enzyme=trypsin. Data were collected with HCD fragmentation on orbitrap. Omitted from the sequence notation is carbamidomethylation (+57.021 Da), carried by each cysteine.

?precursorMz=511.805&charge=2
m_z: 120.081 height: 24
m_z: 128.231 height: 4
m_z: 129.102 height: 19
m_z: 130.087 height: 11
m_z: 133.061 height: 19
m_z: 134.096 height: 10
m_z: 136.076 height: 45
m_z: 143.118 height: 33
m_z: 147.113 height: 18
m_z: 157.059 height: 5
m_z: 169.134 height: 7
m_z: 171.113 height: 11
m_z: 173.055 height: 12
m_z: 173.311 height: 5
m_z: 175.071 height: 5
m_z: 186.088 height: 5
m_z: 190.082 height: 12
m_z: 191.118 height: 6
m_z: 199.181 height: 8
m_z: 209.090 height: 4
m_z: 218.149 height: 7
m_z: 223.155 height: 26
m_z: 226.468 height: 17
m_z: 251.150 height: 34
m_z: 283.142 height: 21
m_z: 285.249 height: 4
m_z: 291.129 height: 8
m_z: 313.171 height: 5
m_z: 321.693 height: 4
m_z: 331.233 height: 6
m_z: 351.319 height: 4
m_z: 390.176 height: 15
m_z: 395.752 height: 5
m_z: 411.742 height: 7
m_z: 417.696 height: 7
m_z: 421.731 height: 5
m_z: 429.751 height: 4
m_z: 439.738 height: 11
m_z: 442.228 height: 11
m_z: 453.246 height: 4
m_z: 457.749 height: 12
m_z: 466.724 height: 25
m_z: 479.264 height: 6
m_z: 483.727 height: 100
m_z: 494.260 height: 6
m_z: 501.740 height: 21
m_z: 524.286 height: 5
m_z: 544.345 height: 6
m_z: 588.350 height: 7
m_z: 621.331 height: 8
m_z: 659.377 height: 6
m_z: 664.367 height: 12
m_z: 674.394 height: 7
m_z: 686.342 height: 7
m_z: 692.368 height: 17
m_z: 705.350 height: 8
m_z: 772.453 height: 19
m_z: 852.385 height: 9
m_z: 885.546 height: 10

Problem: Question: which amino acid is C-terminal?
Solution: The residue is lysine (K).

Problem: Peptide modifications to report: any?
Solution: No, none to report.

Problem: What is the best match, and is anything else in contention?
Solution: HLIDAAALAK, 99%

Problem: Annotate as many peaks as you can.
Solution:
ion	m/z
y1-H2O	129.102
y1-NH3	130.087
y1	147.113
y2	218.149
a2	223.155
b2	251.150
y3	331.233
b9-H2O++	429.751
b4	479.264
y6	544.345
b6	621.331
y7	659.377
b7	692.368
y8	772.453
y9	885.546

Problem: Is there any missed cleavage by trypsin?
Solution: It has none.

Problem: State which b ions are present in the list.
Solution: b2, b4, b6 and b7.